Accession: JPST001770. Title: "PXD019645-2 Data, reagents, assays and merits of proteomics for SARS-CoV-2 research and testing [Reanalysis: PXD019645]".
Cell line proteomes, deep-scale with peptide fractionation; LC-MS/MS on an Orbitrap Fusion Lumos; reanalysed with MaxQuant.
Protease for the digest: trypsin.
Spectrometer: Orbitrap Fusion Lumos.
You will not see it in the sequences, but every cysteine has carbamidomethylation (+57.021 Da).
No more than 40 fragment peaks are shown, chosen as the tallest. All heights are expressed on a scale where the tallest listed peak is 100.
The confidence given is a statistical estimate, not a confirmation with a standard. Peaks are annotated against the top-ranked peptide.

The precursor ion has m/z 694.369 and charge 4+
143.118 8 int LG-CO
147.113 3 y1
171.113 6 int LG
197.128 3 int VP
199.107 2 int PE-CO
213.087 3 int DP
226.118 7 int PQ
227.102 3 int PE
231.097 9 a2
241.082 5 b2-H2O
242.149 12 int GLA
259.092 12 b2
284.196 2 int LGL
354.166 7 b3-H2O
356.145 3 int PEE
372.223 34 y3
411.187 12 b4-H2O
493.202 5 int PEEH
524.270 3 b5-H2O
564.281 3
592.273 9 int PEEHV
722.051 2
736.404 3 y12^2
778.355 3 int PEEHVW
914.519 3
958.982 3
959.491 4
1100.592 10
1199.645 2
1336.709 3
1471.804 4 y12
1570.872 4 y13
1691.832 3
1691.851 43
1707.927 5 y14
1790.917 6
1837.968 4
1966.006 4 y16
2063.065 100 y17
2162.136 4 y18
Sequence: EELGLAVPEEHVWGLLRPVYDPQK (90%)
Intensity explained: 76% | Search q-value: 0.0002 | Observed mass: 2773.447 Da | Order taken from the database: L3-A6, W13-D21, P22-Q23